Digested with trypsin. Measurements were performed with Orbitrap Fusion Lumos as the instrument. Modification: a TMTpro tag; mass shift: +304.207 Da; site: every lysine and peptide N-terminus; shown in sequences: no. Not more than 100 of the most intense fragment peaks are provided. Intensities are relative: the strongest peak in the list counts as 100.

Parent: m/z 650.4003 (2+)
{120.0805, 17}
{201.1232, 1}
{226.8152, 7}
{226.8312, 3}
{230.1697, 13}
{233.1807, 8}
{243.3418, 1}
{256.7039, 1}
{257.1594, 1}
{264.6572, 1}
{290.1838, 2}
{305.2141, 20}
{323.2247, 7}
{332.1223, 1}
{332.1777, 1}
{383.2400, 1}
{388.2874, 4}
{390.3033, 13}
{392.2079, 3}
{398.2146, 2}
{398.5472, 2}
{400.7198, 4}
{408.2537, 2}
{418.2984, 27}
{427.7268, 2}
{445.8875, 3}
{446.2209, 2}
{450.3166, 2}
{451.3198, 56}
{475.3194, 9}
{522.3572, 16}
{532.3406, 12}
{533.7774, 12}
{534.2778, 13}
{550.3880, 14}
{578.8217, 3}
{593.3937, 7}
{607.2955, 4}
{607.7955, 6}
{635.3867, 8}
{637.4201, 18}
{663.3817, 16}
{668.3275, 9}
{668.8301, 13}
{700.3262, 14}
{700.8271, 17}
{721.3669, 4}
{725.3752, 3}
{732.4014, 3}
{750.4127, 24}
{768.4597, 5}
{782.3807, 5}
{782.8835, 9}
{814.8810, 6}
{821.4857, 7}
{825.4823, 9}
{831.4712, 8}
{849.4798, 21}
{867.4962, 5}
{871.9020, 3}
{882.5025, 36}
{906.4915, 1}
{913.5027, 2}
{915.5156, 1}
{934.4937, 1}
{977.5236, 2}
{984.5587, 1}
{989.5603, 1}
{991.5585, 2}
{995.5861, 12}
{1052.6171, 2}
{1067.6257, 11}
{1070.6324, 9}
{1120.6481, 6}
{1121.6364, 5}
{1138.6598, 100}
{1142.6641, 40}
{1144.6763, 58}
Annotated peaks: 451.3198 is y1 +K, 550.3880 is y2 +V, 637.4201 is y3 +S, 768.4597 is y4 +M, 825.4823 is y5 +G, 882.5025 is y6 +G, 418.2984 is b1 +L, 475.3194 is b2 +G, 532.3406 is b3 +G, 663.3817 is b4 +M, 750.4127 is b5 +S, 849.4798 is b6 +V, 732.4014 is b5-H2O, 831.4712 is b6-H2O, 390.3033 is a1, 635.3867 is a4, 821.4857 is a6, 305.2141 is cleaved tag
Rank 1: LGGMSVK
Confidence: firm
PTMs: only the fixed ones
Monoisotopic mass: 1298.7877 Da
Matched intensity: 38%
Bond coverage: 6 of 6
Observed mass: 1298.786 Da